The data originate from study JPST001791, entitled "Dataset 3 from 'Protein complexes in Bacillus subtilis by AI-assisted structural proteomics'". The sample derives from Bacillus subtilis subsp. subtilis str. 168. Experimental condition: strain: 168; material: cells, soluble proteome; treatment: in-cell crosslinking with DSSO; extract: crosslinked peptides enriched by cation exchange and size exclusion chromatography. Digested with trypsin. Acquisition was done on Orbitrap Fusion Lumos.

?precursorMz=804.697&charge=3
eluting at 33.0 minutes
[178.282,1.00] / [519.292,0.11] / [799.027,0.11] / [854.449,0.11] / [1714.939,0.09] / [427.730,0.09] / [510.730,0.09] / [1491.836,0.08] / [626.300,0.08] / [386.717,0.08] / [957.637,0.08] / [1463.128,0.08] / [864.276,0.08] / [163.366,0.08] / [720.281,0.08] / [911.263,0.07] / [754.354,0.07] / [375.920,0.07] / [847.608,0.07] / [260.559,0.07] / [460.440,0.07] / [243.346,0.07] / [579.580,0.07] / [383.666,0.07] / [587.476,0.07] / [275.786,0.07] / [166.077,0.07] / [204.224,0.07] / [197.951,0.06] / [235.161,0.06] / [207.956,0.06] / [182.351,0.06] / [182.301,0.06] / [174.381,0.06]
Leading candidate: HIM[+15.9949]DIQDTDENTEPHTPFQK
P(correct): 0.60
Runners-up: n/a
Fragment annotation:
- y4, 519.292
- prec-NH3^3, 799.027
- y7, 854.449
- y7^2, 427.730
- b5, 626.300
- b6, 754.354